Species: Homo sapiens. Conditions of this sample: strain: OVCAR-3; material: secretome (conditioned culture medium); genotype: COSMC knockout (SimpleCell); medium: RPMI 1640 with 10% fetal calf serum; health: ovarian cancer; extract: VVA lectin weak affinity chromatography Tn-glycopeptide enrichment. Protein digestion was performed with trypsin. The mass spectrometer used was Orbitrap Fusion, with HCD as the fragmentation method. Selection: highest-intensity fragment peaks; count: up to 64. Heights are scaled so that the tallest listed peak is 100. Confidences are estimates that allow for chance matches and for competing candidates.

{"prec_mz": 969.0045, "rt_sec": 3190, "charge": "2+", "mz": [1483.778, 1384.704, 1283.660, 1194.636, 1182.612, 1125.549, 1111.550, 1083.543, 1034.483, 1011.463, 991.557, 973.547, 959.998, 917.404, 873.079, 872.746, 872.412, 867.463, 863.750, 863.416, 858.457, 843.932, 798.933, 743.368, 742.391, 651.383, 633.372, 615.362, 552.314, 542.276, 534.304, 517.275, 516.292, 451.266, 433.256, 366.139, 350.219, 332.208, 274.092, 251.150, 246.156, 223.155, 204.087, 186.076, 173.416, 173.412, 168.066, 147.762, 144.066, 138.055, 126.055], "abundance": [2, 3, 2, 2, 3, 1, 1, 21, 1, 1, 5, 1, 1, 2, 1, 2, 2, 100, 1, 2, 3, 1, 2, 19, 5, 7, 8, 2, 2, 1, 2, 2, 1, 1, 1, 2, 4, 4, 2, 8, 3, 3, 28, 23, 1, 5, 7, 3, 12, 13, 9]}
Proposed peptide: HLVTT[HexNAc]VPKDPEAAEAR
Conf.: very weak, 30%
Runners-up: none
Ions assigned: 223.155: a2+, 246.156: y2+, 251.150: b2+, 332.208: b3-H2O+, 350.219: b3+, 433.256: b4-H2O+, 451.266: b4+, 517.275: y5+, 542.276: y10++, 743.368: y7+, 843.932: y14++, 959.998: prec-H2O++, 1083.543: y10+, 1182.612: y11+, 1194.636: b9+